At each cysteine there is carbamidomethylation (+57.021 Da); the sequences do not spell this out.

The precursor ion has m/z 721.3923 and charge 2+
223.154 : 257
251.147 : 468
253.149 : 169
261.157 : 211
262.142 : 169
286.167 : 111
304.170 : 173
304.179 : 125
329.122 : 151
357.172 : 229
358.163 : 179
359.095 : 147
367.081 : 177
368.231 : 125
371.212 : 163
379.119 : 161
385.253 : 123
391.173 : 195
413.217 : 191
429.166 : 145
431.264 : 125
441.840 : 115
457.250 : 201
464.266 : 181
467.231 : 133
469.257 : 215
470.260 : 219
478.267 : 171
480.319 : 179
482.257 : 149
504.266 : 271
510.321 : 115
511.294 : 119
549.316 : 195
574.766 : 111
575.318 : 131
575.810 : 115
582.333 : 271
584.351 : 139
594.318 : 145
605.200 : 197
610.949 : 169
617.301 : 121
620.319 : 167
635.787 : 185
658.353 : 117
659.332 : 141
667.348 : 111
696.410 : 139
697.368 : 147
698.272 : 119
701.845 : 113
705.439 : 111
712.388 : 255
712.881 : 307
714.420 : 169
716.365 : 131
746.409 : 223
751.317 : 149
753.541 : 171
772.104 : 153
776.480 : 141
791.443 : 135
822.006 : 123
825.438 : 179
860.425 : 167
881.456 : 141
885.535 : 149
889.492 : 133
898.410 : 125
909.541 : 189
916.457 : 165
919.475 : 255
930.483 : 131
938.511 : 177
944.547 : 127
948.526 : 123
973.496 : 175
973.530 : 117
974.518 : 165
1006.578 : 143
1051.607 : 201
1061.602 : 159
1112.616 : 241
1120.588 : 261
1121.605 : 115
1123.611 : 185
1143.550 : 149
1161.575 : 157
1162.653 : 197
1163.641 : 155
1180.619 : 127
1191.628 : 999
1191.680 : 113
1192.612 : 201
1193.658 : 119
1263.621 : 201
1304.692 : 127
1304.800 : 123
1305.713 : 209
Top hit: HLAFIDQLIEDK, probability 99%
Modified residues: none
Formula: C66H104N16O20
Calculated mass: 1440.7613 Da
Precursor mass error: +6.1 ppm
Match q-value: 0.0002
Protein match: Centrosomal protein of 131 kDa (CEP131, Q9UPN4)
Species: Homo sapiens
Observed mass: 1440.770 Da
Explained peaks: y10 = 1191.628, b2 = 251.147, prec-NH3 2+ = 712.881, y4 = 504.266, b5 = 582.333, y9 = 1120.588, a2 = 223.154, prec-H2O 2+ = 712.388, int IDQL = 470.260, b4 = 469.257, b9 = 1051.607, b7 2+ = 413.217, int IED = 358.163, b7 = 825.438, b8 = 938.511, y8-H2O 2+ = 478.267, y2 = 262.142, y7 = 860.425, b6 = 697.368, b10 = 1180.619, y11 = 1304.692, b3-H2O = 304.179, y8 = 973.530

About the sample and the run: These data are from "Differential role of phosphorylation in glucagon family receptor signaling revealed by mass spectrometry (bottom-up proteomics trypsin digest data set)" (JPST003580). Species: Homo sapiens. Conditions of this sample: strain: FreeStyle 293-F; material: cells; treatment: biotinylated GCGR antagonist; dose: 1 µM; time: 10 min. The digestion used trypsin.